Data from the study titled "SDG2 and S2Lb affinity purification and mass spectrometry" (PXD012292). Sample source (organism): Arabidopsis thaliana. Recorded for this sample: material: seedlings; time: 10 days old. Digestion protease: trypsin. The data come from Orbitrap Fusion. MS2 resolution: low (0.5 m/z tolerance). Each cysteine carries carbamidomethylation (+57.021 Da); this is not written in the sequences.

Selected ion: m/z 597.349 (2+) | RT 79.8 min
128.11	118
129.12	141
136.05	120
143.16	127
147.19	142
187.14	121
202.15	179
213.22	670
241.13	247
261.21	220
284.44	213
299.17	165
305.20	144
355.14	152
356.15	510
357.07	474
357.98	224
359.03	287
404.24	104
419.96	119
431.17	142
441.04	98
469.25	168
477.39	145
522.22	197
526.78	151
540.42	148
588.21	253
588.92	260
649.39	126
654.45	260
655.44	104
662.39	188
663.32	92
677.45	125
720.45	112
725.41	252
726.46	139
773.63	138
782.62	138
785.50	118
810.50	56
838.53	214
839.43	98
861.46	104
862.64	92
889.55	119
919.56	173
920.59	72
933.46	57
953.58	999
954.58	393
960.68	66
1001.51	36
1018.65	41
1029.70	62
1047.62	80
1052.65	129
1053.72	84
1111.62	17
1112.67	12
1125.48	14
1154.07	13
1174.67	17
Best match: (ac)-VVDLAHLVASK - 80%
Measured neutral mass: 1192.683 Da
Matched peaks: y1 147.19, y3 305.20, y4 404.24, y6 654.45, y7 725.41, y8 838.53, y8 2+ 419.96, y9 953.58, y9 2+ 477.39, y10 1052.65, y10 2+ 526.78, b2 241.13, b3 356.15, b4 469.25, b5 540.42, b6 677.45, b8 889.55, b9 960.68, b10 1047.62, y1-H2O 129.12, b5-H2O 522.22, b10-H2O 1029.70, a2 213.22, a6 649.39, p-H2O 2+ 588.21, y6 isotope 655.44, y7 isotope 726.46, y8 isotope 839.43, y9 isotope 954.58, y10 isotope 1053.72